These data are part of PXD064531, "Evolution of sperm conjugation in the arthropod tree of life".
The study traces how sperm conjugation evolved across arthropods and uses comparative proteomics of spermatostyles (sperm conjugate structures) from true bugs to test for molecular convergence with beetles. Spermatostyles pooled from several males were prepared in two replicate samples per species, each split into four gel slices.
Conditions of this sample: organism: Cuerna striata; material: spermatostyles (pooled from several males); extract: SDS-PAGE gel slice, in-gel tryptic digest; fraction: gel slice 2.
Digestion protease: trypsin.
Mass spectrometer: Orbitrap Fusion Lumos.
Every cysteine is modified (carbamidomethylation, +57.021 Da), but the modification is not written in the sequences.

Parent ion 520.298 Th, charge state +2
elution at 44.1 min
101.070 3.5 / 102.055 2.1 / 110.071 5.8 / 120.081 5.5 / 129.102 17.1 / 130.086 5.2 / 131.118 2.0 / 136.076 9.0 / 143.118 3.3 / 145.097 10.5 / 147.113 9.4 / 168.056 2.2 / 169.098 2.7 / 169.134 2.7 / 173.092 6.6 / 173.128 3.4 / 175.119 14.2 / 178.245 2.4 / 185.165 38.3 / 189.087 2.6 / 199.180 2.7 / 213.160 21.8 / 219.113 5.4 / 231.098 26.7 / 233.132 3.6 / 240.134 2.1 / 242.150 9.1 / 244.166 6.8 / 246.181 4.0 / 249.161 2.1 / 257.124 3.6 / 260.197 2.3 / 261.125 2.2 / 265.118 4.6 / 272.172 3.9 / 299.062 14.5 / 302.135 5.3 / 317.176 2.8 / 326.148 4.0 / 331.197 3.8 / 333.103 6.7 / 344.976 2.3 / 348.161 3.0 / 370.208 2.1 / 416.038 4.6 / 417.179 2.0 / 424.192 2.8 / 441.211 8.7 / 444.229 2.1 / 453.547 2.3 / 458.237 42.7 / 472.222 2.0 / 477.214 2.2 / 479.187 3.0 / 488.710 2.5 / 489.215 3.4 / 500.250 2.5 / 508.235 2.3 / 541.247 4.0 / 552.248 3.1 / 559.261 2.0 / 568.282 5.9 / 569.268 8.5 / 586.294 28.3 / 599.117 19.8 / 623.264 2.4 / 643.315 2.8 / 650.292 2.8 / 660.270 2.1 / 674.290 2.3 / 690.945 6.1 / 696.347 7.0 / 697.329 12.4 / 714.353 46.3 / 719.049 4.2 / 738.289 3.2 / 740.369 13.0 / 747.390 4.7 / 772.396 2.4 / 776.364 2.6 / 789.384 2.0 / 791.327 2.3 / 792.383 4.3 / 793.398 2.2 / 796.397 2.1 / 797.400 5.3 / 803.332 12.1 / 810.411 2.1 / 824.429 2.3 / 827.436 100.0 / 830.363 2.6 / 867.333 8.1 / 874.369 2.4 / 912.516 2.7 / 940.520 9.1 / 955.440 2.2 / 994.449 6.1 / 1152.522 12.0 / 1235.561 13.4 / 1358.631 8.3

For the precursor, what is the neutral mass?
Computed: 1038.581 Da. Method: (m/z − 1.00728) × 2.

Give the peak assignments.
101.07 [immonium Q], 102.06 [immonium E], 175.12 [y1], 185.17 [a2], 213.16 [b2], 242.15 [LQ internal], 257.12 [QQ internal], 370.21 [LQQ internal], 441.21 [y4-17], 458.24 [y4], 568.28 [y5-18], 569.27 [y5-17], 586.29 [y5], 696.35 [y6-18], 697.33 [y6-17], 714.35 [y6], 810.41 [y7-17], 827.44 [y7], 940.52 [y8]

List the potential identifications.
VILQQPGER
Estimated confidence: 0.99
Not ruled out: n/a

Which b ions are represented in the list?
b2.

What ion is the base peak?
The ion y7 accounts for m/z 827.436: the last 7 residues (LQQPGER), charge 1+.

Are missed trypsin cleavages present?
Count: 0.

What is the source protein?
Myosin motor domain-containing protein (g.14468, A0A1B6GPE8, Cuerna arida), residues 189 to 197.